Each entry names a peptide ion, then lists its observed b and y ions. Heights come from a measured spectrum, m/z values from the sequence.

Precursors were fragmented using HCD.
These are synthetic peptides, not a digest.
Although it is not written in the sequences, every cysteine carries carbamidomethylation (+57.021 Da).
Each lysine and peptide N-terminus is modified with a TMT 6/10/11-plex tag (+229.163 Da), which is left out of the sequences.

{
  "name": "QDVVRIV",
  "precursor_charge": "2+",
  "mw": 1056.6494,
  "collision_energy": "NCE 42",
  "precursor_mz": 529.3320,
  "data": [[473.256,100,"b2"],[572.324,72,"b3"],[585.408,48,"y5"],[414.250,44,"b5++"],[671.393,30,"b4"],[486.340,18,"y4"],[358.229,17,"b1"],[231.170,13,"y2"],[700.435,13,"y6"],[387.271,10,"y3"],[118.086,7,"y1"],[470.793,3,"b6++"]]
}

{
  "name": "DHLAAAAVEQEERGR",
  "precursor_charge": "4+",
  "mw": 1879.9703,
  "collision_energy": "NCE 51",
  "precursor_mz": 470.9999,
  "data": [[345.197,100,"b1"],[482.256,100,"b2"],[241.632,26,"b2++"],[175.119,16,"y1"],[232.140,15,"y2"],[298.174,9,"b3++"],[333.692,8,"b4++"],[369.211,5,"b5++"],[194.624,4,"y3++"],[259.146,4,"y4++"],[387.696,3,"y6++"],[388.242,2,"y3"],[452.218,2,"y7++"],[501.752,2,"y8++"],[517.284,2,"y4"],[537.270,2,"y9++"],[595.340,2,"b3"],[572.789,1,"y10++"],[646.327,1,"y5"]]
}

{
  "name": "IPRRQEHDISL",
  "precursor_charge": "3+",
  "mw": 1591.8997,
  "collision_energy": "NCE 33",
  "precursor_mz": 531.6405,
  "data": [[631.352,100,"b8++"],[219.134,85,"y2"],[505.309,69,"b6++"],[110.071,31,"imm H"],[132.102,31,"y1"],[687.894,31,"b9++"],[440.788,15,"b5++"],[573.838,15,"b7++"],[584.304,15,"y5"],[731.410,15,"b10++"],[376.758,8,"b4++"]]
}

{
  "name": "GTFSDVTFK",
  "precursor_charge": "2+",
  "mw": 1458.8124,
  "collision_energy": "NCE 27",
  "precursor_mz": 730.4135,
  "data": [[737.367,100,"b5"],[723.460,83,"y4"],[624.392,30,"y3"],[376.276,28,"y1"],[388.239,18,"b2"],[523.344,18,"y2"],[836.435,17,"b6"],[287.192,15,"b1"],[925.519,14,"y6"],[937.483,14,"b7"],[535.308,13,"b3"],[622.340,12,"b4"],[1072.588,8,"y7"],[1084.551,8,"b8"],[838.487,6,"y5"]]
}

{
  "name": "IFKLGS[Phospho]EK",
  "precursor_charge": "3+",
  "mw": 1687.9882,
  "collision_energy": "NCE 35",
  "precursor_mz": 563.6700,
  "data": [[376.276,100,"y1"],[343.254,96,"b1"],[505.318,77,"y2"],[424.294,65,"b3++"],[480.836,65,"b4++"],[509.347,54,"b5++"],[490.323,25,"b2"],[673.878,25,"y7++"],[657.367,8,"b7++"],[600.344,7,"y6++"]]
}